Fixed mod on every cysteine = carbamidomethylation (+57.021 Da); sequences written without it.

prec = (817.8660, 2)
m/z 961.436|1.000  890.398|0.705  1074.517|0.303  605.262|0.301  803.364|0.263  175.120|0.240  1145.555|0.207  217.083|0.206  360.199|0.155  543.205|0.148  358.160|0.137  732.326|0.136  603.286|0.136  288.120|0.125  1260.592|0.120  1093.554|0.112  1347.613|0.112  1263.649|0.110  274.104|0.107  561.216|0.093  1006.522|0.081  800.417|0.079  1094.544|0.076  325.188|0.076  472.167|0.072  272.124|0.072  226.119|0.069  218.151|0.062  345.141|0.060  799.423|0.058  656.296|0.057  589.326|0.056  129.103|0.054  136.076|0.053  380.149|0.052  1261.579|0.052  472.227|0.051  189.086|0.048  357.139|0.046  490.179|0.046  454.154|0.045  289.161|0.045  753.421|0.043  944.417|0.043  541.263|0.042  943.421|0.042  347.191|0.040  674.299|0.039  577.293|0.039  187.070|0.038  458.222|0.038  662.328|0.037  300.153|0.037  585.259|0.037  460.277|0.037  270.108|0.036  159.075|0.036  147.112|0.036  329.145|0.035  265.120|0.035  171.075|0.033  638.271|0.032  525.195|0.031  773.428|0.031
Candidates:
1. TDASDALASAEQDANR, probability 99%
Mods: none
Molecular formula: C63H103N21O30
Intensity explained: 69%
Protein's organism: Streptomyces rimosus
Measured neutral mass: 1633.717 Da
Annotation:
159.08 internal-AS
175.12 y(1)
187.07 internal-DA
189.09 a(2)
217.08 b(2)
270.11 b(3)-H2O
274.10 internal-DAS
288.12 b(3)
289.16 y(2)
329.15 internal-AEQ
345.14 internal-ASDA
357.14 b(4)-H2O
360.20 y(3)
472.17 b(5)-H2O
490.18 b(5)
543.21 b(6)-H2O
561.22 b(6)
603.29 y(5)
656.30 b(7)-H2O
674.30 b(7)
732.33 y(6)
803.36 y(7)
890.40 y(8)
943.42 y(9)-H2O
944.42 y(9)-NH3
961.44 y(9)
1074.52 y(10)
1145.56 y(11)
1260.59 y(12)
1347.61 y(13)

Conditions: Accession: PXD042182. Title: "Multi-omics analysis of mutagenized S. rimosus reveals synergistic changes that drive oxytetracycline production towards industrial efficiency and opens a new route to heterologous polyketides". Derived from Streptomyces rimosus subsp. rimosus. Sample conditions: material: cells. The protease used was trypsin. Which instrument? Q Exactive HF. The peak lists were processed by MaxQuant, which moves fragments of known charge to their 1+ m/z.